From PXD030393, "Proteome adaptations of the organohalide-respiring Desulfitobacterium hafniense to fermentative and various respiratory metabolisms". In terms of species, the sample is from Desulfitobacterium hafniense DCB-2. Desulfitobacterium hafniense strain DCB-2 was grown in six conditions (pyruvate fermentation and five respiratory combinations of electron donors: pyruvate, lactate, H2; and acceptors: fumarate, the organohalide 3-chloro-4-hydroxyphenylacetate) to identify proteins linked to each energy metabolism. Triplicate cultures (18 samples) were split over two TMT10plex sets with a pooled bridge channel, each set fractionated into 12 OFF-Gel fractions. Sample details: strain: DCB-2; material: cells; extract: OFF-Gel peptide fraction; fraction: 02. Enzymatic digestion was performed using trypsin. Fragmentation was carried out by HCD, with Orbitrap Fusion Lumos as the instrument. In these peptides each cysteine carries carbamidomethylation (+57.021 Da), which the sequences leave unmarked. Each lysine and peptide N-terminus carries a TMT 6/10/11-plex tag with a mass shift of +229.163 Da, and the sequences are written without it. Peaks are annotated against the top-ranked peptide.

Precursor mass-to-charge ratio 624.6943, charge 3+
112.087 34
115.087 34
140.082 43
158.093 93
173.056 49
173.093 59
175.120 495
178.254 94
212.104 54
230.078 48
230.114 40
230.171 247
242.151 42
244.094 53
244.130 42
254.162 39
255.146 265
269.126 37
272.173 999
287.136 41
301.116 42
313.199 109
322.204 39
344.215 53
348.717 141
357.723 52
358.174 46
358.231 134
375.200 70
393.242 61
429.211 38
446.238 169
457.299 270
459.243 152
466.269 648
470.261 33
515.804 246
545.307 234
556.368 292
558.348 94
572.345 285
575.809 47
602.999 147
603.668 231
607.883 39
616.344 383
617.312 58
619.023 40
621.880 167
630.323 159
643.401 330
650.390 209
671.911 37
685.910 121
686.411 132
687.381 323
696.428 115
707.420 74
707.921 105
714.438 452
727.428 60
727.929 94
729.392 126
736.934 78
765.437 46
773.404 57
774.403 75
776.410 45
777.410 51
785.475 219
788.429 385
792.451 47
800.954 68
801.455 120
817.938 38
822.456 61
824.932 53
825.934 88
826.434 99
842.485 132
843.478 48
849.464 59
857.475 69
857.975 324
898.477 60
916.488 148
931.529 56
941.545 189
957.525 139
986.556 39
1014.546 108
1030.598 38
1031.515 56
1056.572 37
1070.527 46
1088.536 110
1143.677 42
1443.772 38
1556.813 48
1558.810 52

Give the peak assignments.
175.120 (y(1)+) | 272.173 (y(2)+) | 630.323 (y(6)+) | 729.392 (y(7)+) | 941.545 (y(9)+) | 1056.572 (y(10)+) | 707.420 (y(11)++) | 344.215 (b(1)+) | 459.243 (b(2)+) | 931.529 (b(4)+) | 466.269 (b(4)++) | 1030.598 (b(5)+) | 515.804 (b(5)++) | 1143.677 (b(6)+) | 572.345 (b(6)++) | 621.880 (b(7)++) | 650.390 (b(8)++) | 685.910 (b(9)++) | 800.954 (b(11)++) | 158.093 (y(1)-NH3+) | 254.162 (y(2)-H2O+) | 255.146 (y(2)-NH3+) | 727.428 (b(10)-H2O++) | 619.023 (precursor-NH3+++) | 212.104 (internal GAT-H2O) | 230.114 (internal GAT) | 112.087 (imm. R-NH3) | 230.171 (tag ion) | 686.411 (b(9)++ isotope) | 707.921 (y(11)++ isotope) | 727.929 (b(10)-H2O++ isotope) | 801.455 (b(11)++ isotope)

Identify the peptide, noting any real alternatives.
NDKDVLVGATEPR
How sure: very strong
Likely also present: QVVSAAGDGATAAVAAER/3 at m/z 625.01, with 375.200 (y(3)+) | 446.238 (y(4)+) | 457.299 (b(2)+) | 545.307 (y(5)+) | 556.368 (b(3)+) | 616.344 (y(6)+) | 643.401 (b(4)+) | 687.381 (y(7)+) | 714.438 (b(5)+) | 785.475 (b(6)+) | 788.429 (y(8)+) | 916.488 (y(10)+) | 957.525 (b(8)+) | 1014.546 (b(9)+) | 1031.515 (y(11)+) | 1088.536 (y(12)+)